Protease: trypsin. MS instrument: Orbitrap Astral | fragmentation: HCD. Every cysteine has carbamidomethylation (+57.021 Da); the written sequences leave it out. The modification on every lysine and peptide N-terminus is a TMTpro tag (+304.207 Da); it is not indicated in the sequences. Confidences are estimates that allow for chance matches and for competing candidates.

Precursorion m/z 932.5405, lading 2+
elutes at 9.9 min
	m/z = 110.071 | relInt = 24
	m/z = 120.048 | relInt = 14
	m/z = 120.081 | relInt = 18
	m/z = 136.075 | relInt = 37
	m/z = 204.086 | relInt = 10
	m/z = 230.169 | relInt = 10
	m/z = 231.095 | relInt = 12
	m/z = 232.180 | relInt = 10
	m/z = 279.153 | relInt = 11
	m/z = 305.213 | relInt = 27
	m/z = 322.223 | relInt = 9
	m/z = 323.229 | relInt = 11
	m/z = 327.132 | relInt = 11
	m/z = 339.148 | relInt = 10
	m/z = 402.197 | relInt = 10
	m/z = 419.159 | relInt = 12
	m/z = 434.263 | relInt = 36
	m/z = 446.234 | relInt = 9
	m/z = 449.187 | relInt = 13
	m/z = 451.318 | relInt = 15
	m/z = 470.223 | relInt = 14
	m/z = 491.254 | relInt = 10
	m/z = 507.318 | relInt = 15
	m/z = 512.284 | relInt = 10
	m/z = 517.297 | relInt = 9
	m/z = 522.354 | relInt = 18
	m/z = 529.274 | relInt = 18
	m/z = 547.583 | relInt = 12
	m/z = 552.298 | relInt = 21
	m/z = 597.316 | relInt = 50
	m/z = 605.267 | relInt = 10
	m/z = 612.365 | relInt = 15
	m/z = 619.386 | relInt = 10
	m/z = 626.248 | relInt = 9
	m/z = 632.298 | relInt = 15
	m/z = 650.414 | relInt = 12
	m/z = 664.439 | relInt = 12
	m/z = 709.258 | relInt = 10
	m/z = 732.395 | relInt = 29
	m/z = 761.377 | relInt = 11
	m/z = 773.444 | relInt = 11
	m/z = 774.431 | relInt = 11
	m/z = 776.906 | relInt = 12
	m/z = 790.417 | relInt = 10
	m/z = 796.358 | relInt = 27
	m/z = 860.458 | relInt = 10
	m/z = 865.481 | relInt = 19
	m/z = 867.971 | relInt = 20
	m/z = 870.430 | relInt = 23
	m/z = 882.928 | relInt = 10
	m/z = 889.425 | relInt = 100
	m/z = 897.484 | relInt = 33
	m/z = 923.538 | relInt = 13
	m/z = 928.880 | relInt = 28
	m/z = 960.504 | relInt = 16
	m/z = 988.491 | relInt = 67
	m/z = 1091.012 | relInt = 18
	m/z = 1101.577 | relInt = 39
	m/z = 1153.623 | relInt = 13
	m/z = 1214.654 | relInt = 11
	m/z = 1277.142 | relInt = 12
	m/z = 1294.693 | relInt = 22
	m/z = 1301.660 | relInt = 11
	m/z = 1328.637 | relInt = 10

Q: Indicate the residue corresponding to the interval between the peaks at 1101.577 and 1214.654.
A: Taking the difference yields 113.077, in agreement with leucine or isoleucine (L/I), residue mass 113.084.

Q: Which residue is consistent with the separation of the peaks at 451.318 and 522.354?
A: gap=71.036; residue=alanine (A); residue mass=71.037

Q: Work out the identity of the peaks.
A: 451.32 -> y1 +K | 522.35 -> y2 +A | 650.41 -> y3 +Q | 597.32 -> b2 +EY | 889.43 -> b4 +YE | 988.49 -> b5 +V | 1101.58 -> b6 +I | 1214.65 -> b7 +I | 732.40 -> a3 | 923.54 -> precursor-H2O 2+ | 136.08 -> immonium Y | 305.21 -> whole tag

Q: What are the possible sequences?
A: EYYEVIIQAK
Certainty: confident, 99%